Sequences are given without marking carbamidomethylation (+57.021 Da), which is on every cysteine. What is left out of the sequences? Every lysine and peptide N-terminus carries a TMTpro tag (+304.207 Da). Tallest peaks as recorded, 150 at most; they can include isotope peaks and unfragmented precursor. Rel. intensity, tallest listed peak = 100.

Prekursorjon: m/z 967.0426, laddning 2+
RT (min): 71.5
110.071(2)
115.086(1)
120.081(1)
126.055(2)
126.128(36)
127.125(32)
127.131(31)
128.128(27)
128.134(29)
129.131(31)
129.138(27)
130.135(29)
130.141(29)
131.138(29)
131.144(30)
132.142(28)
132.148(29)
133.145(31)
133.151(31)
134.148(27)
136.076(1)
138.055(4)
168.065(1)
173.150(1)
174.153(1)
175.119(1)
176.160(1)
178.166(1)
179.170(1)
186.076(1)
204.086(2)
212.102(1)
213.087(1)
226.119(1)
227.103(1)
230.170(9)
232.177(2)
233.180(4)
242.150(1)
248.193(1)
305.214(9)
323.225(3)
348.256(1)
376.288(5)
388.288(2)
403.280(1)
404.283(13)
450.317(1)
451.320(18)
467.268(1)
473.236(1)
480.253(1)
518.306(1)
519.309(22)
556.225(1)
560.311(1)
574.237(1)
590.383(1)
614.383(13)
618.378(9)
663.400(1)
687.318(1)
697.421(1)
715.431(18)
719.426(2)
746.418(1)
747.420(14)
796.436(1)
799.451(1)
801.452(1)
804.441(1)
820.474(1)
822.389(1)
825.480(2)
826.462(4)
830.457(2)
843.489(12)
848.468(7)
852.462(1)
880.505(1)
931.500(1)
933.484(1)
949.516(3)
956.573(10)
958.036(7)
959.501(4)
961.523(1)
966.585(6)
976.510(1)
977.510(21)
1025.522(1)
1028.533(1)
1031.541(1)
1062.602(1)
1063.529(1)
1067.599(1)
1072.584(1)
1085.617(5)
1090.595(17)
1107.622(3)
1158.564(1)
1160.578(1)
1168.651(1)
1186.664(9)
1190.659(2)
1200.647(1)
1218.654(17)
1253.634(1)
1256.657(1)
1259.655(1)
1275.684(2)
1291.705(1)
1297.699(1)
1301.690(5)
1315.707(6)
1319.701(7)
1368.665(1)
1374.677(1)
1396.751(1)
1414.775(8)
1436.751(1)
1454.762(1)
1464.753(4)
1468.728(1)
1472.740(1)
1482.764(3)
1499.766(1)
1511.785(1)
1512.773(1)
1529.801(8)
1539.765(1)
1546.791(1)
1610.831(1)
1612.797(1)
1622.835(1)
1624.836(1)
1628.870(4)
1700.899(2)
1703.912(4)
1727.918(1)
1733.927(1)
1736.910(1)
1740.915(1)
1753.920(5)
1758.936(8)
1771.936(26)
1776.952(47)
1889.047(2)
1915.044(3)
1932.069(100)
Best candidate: VDVETELQTYK [99%]
Precursor error: +0.3 ppm
Share of listed intensity explained: 73%
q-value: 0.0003
Protein: RUN and FYVE domain containing 2 (Rufy2, A0A0G2K4D6)
Protein positions: 409-419
Species: Rattus norvegicus
Order not shown by the fragments: none
Fragment annotation:
ion	m/z
tag reporter	126.13
tag reporter	127.13
tag reporter	127.13
tag reporter	128.13
tag reporter	128.13
tag reporter	129.13
tag reporter	129.14
tag reporter	130.14
tag reporter	130.14
tag reporter	131.14
tag reporter	131.14
tag reporter	132.14
tag reporter	132.15
tag reporter	133.15
tag reporter	133.15
tag reporter	134.15
imm Y	136.08
int(LQ)	242.15
cleaved tag	305.21
a1	376.29
b1	404.28
y1	451.32
b2	519.31
a3	590.38
y2	614.38
b3	618.38
y3-H2O	697.42
y3	715.43
a4	719.43
b4	747.42
a5	820.47
y4-H2O	825.48
y4-NH3	826.46
b5-H2O	830.46
y4	843.49
b5	848.47
a6	949.52
y5	956.57
p-H2O++	958.04
b6-H2O	959.50
b6	977.51
a7	1062.60
y6-H2O	1067.60
b7-H2O	1072.58
y6	1085.62
b7	1090.60
y7-H2O	1168.65
y7	1186.66
a8	1190.66
b8-H2O	1200.65
b8	1218.65
a9	1291.71
y8-H2O	1297.70
b9-H2O	1301.69
y8	1315.71
b9	1319.70
y9	1414.78
a10	1454.76
b10-H2O	1464.75
b10	1482.76
y10-H2O	1511.79
y10	1529.80

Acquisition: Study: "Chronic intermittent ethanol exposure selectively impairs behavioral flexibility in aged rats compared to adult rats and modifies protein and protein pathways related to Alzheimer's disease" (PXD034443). The sample derives from Rattus norvegicus. Sample conditions: material: hippocampus; time: young adult (8 weeks old at start); tmt mix: ethanol gavage and water gavage rats; fraction: 20. The digest was prepared with trypsin. What were the spectra measured on? Q Exactive HF.